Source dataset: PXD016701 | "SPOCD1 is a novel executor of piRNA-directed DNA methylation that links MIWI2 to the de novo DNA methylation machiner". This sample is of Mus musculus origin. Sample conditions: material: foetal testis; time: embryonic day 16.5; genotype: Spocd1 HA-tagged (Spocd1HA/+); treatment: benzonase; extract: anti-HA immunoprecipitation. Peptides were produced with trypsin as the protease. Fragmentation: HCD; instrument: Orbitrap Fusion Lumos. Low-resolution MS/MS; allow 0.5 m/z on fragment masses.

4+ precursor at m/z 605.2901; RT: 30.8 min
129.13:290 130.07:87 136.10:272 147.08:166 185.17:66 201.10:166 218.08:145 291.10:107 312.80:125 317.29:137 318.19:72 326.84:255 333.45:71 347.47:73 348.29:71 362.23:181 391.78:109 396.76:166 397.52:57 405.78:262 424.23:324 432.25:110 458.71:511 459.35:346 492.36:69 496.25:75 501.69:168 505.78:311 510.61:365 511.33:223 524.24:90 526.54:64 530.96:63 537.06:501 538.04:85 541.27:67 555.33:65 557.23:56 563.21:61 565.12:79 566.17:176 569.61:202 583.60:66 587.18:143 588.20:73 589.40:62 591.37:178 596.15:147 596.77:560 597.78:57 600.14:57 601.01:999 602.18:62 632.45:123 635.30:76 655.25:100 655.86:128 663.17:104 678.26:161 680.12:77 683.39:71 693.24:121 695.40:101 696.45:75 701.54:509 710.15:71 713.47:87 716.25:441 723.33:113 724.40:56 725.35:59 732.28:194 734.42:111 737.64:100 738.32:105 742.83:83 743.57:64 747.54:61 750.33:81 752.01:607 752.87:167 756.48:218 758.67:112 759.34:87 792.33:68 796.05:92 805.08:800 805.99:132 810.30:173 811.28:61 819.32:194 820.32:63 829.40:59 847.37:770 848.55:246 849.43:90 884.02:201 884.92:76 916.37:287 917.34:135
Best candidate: GSKGGHGAASPSDKGAHPSGGADDVAK
Confidence: almost certain
Modifications: none
Calculated mass: 2417.1320 Da
Precursor error: -0.3 ppm
Intensity explained: 42%
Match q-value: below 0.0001
From protein: Cytoskeleton-associated protein 4 (Ckap4, Q8BMK4)
Observed mass: 2417.131 Da
Peaks accounted for: {"147.08": "y1", "218.08": "y2", "317.29": "y3", "432.25": "y4", "732.28": "y8", "819.32": "y9", "916.37": "y10", "458.71": "y10(2+)", "591.37": "y13(2+)", "655.25": "y14(2+)", "756.48": "y16(2+)", "805.08": "y17(2+)", "537.06": "y17(3+)", "884.02": "y19(2+)", "716.25": "y24(3+)", "524.24": "b6", "291.10": "b7(2+)", "326.84": "b8(2+)", "723.33": "b9", "362.23": "b9(2+)", "810.30": "b10", "405.78": "b10(2+)", "555.33": "b13(2+)", "683.39": "b16(2+)", "752.01": "b17(2+)", "701.54": "b24(3+)", "201.10": "y2-NH3", "635.30": "b8-NH3", "792.33": "b10-H2O", "724.40": "b9+i", "811.28": "b10+i", "820.32": "y9+i", "917.34": "y10+i"}